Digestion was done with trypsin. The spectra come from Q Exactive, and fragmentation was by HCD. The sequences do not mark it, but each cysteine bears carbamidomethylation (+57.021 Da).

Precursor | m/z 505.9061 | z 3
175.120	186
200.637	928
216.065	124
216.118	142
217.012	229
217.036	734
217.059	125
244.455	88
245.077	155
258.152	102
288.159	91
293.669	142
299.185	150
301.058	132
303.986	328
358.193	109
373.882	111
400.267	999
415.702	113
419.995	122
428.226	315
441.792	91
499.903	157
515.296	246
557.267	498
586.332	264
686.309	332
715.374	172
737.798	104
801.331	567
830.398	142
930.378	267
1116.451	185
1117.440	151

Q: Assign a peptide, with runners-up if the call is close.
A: RAAEEEDEADPKR, near certain

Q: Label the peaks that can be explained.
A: 400.267 (y3), 200.637 (y3^2+), 801.331 (b7), 557.267 (b5), 686.309 (b6), 428.226 (b4), 930.378 (b8), 586.332 (y5), 515.296 (y4), 175.120 (y1), 1116.451 (b10), 715.374 (y6), 499.903 (p-H2O^3+), 245.077 (int ED), 299.185 (b3), 293.669 (y5^2+), 830.398 (y7), 415.702 (y7^2+), 358.193 (y6^2+), 258.152 (y4^2+)

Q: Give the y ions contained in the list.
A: y1, y3, y4, y5, y6 and y7.

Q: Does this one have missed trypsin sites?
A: 2 in total, after R1 and K12.

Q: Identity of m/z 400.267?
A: That peak, m/z 400.267, is y3: the last 3 residues (PKR), charge 1+.

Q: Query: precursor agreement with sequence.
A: Error +0.2 ppm vs. calculated m/z 505.9060.